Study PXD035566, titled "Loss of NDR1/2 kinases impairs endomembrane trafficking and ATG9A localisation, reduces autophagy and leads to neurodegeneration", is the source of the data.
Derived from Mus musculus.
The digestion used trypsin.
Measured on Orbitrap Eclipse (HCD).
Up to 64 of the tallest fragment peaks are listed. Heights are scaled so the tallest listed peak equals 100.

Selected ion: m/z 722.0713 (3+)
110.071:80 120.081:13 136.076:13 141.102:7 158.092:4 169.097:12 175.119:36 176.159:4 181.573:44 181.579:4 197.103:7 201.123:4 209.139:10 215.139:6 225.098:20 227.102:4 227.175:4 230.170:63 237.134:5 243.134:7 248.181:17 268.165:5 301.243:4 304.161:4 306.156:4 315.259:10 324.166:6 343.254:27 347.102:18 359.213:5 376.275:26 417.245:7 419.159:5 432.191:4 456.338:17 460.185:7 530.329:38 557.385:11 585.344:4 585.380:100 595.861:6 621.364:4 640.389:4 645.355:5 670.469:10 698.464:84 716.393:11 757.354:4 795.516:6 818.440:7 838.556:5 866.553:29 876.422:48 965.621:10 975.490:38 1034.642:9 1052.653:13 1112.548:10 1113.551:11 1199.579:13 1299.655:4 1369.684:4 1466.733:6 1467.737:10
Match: (+229.16)-LLEIPAVSHVC(+57.02)ADLLER
Chance of being right: 0.99
Calculated monoisotopic mass: 2163.1925 Da
Precursor error: -0.2 ppm
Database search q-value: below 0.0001
Taxon: Mus musculus
Order not shown by the fragments: none
Fragment matches:
mz,ion
585.38,b3
698.46,b4
110.07,imm. H
230.17,whole tag
876.42,y7
530.33,y4
975.49,y8
175.12,y1
866.55,b6
343.25,b1
225.10,internal SH
347.10,internal C(+57.02)AD
456.34,b2
1199.58,y10
1052.65,b8
169.10,internal PA
1113.55,y9 13C
557.39,a3
716.39,y6
209.14,internal HV-CO
1467.74,y13 13C
315.26,a1
965.62,b7
1112.55,y9
670.47,a4
1034.64,b8-H2O
197.10,internal SH-CO
243.13,internal LE
460.19,internal C(+57.02)ADL
417.25,y3
141.10,internal PA-CO
1466.73,y13
795.52,b5
324.17,internal VSH
215.14,internal LE-CO
645.36,y5
237.13,internal HV
268.17,internal PAV
838.56,a6
158.09,y1-NH3
227.18,internal LL
306.16,internal VSH-H2O
304.16,y2
1369.68,y12